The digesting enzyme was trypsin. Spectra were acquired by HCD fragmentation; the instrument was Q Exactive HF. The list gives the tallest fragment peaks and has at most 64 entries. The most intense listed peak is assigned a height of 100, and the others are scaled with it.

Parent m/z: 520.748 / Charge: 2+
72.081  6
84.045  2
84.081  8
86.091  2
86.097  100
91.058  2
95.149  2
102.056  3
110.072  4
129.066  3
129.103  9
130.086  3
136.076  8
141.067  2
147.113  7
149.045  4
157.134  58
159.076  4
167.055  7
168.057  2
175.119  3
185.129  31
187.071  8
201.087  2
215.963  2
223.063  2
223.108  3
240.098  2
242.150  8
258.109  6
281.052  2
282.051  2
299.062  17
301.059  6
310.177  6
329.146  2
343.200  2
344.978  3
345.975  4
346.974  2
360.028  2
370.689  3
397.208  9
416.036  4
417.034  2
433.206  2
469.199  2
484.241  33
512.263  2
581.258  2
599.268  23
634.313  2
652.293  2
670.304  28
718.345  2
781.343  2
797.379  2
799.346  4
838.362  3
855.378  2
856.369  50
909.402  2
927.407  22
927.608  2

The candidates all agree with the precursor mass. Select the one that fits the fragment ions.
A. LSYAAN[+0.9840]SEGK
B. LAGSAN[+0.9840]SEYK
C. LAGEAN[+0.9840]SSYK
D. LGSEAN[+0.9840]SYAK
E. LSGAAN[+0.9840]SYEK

Answer: C (LAGEAN[+0.9840]SSYK). Matched ions (b and y): 2 for A, 7 for B, 11 for C, 2 for D and 2 for E.

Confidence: 0.99
Labelled peaks: 147.113 (y1), 310.177 (y2), 397.208 (y3), 484.241 (y4), 599.268 (y5), 670.304 (y6), 799.346 (y7), 856.369 (y8), 927.407 (y9), 185.129 (b2), 242.150 (b3), 129.103 (y1-18), 130.086 (y1-17), 581.258 (y5-18), 652.293 (y6-18), 781.343 (y7-18), 838.362 (y8-18), 909.402 (y9-18), 157.134 (a2), 129.066 (AG internal), 159.076 (GE-28 internal), 187.071 (GE internal), 201.087 (EA internal), 240.098 (AGE-18 internal), 258.109 (AGE internal), 329.146 (AGEA internal), 84.045 (imm E-18), 84.081 (imm K-17), 86.097 (imm L/I), 102.056 (imm E), 136.076 (imm Y)